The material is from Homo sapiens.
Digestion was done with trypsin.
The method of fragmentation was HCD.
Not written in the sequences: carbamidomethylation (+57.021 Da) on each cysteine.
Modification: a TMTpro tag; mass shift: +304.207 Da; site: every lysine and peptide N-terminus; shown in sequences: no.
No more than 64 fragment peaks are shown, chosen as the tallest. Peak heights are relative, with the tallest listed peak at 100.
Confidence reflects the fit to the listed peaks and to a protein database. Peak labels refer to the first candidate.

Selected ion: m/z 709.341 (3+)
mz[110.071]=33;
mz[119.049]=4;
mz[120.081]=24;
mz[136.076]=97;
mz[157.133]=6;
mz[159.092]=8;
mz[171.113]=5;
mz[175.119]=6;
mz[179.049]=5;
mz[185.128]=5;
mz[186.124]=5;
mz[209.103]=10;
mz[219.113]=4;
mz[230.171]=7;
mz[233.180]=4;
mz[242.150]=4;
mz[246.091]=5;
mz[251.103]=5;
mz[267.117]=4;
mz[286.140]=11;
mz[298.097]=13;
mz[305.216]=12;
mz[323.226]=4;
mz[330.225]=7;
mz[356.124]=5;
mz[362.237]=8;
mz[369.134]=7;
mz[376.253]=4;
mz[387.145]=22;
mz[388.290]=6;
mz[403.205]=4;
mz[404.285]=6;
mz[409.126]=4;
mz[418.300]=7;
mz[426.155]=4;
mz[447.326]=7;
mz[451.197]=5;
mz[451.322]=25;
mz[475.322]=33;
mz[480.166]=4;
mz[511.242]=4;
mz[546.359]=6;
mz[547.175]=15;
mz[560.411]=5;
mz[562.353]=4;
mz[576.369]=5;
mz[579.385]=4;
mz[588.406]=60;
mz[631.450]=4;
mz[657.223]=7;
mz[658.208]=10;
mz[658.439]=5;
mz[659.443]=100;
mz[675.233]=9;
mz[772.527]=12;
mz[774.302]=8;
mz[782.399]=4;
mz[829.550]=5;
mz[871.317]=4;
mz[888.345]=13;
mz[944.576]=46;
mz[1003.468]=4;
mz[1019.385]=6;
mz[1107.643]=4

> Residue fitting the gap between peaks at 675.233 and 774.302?
The residue matching the gap of 99.069 is valine (V), residue mass 99.068.

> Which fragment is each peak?
imm H 110.07
imm Y 136.08
int. LA-CO 157.13
int. LG 171.11
y1 179.05
int. LA 185.13
int. HA 209.10
int. ALG 242.15
int. MN 246.09
int. LGD 286.14
int. CH 298.10
tag ion 305.22
b1 362.24
y3-H2O 369.13
y3 387.15
int. QCH 426.16
a2 447.33
b2 475.32
y4 547.18
a3 560.41
b3 588.41
a4 631.45
y5-NH3 658.21
b4 659.44
y5 675.23
b5 772.53
y6 774.30
b6 829.55
y7-NH3 871.32
y7 888.35
b7 944.58
y8 1019.39
b8 1107.64

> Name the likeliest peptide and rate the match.
GLLALGDYMNVQCHAC - 0.99

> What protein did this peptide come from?
Eukaryotic initiation factor 4A-III (EIF4A3, P38919), residues 125 to 140.

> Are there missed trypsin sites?
Zero.